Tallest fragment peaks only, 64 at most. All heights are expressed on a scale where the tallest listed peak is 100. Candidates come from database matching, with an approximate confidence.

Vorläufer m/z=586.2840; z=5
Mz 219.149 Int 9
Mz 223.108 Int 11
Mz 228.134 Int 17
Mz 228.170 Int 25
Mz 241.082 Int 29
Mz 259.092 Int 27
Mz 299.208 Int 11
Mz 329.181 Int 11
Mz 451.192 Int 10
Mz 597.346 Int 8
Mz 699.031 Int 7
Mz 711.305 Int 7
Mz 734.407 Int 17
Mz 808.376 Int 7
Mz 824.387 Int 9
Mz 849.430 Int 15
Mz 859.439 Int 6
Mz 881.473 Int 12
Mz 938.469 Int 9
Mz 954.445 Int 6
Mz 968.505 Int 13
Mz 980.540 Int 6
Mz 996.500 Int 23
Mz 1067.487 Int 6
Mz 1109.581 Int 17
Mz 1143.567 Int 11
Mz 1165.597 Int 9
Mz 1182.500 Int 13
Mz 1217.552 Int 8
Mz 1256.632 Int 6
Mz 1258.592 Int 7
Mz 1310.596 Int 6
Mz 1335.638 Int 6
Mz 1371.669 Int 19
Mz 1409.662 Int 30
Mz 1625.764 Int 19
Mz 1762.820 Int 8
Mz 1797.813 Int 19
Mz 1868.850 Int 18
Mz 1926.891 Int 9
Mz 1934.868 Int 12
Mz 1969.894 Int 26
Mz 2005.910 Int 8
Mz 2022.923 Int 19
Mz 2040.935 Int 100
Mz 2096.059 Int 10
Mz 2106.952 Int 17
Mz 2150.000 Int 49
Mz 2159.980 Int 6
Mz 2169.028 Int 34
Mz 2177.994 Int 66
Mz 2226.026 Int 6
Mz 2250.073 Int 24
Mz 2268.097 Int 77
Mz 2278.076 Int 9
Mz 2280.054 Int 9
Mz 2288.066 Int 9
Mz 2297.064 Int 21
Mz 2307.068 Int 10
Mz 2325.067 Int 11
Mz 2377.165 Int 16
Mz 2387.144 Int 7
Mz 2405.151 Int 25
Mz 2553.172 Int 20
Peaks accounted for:
| m/z | ion |
|---|---|
| 228.134 | internal LGG |
| 228.170 | b2 |
| 259.092 | y2-18 |
| 299.208 | b3 |
| 808.376 | y13-18^2+ |
| 938.469 | b9 |
| 1165.597 | b12 |
| 1256.632 | y10 |
| 1371.669 | y11 |
| 1409.662 | b14 |
| 1762.820 | y14 |
| 2250.073 | b21-18 |
| 2268.097 | b21 |
| 2377.165 | a22 |
| 2387.144 | b22-18 |
| 2405.151 | b22 |
Candidate peptides:
1. VKATAGDTH[+57.0215]LGGEDFDNRLVNHFVEE: very low, 30%
2. none of these: medium, 70%

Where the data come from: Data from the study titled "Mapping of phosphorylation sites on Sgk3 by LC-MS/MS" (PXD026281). This one is from Homo sapiens. Sample details: strain: HEK 293T cells (expression host); material: purified recombinant Sgk3 protein; extract: GluC digest. Enzyme: Glu-C. Spectra were acquired on Q Exactive. These are deconvoluted peaks, so an ion of higher charge, the precursor included, can appear at its 1+ m/z.